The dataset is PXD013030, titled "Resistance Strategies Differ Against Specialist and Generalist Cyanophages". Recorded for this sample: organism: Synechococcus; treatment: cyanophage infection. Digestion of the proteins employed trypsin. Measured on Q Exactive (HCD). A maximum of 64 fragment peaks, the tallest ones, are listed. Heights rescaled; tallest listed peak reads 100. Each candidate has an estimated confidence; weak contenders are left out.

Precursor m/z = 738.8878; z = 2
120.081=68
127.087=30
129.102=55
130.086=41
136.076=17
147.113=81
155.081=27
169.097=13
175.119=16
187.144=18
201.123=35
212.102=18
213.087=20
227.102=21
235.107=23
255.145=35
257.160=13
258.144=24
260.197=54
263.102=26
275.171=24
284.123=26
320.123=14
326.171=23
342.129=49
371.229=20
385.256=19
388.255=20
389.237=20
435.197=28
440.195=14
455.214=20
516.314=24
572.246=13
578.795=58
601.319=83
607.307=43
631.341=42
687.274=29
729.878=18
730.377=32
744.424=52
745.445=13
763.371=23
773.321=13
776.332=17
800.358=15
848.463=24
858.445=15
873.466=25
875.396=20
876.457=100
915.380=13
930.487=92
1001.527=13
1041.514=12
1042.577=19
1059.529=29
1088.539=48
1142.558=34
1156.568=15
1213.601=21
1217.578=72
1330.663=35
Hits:
- RYDLNTLPDELK: 99%
Cleavages seen: 6 of 11
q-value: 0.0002
Precursor neutral mass: 1475.761 Da
Order taken from the database: R1-D3, L4-T6, P8-D9
Annotated peaks: b7 (876.457) | y5 (601.319) | y1 (147.113) | b10 (1217.578) | y1-H2O (129.102) | y2 (260.197) | int. PDE (342.129) | b9 (1088.539) | y1-NH3 (130.086) | b11 (1330.663) | precursor-NH3^2 (730.377) | b3 (435.197) | a7 (848.463) | b6 (763.371) | int. LPD (326.171) | int. LPDE (455.214) | y3-H2O (371.229) | y3 (389.237) | y9 (1042.577) | precursor-H2O^2 (729.878) | Imm-Y (136.076) | b7-H2O (858.445)
Another precursor seems to contribute: FDGPEGELDQLQK, 2+, precursor 738.35. Ions: b2 (263.102) | y2 (275.171) | b3 (320.123) | y3 (388.255) | y4 (516.314) | y5 (631.341) | y6 (744.424) | y7 (873.466) | y8 (930.487) | y9 (1059.529) | y11 (1213.601)